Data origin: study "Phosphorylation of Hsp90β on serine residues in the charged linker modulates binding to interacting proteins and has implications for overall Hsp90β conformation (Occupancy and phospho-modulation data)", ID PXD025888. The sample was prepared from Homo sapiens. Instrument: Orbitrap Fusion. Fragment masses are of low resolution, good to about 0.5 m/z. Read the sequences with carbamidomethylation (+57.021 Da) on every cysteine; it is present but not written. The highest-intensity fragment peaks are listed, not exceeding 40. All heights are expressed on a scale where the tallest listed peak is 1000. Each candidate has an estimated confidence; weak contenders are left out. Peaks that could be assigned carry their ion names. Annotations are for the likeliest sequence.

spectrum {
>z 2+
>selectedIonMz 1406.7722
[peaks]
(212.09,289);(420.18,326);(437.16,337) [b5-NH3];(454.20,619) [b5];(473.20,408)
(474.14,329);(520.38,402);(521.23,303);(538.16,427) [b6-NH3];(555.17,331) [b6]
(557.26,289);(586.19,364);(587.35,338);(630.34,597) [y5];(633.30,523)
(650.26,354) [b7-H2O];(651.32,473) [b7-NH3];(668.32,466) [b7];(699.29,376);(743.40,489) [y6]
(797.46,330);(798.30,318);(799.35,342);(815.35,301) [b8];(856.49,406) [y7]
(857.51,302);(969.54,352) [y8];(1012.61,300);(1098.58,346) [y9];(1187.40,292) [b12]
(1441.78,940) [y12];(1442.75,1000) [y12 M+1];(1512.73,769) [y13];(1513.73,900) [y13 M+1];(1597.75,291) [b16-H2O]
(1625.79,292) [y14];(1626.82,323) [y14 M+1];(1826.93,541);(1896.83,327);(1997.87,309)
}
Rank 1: GPNNATLFTAAEIAPFVEILLTNLFK[+8.0142]
Certainty: near certain
Molecular formula: C126[13C]6H206N28[15N]2O37; Theoretical neutral mass: 2811.5302 Da; Error: -0.1 ppm; Source protein: Exportin-2 (CSE1L, P55060); Position in protein: 534-559; Precursor neutral mass: 2811.530 Da; Residues the ladder does not order: G1-A5, T9-E12, P15-V17, T22-K26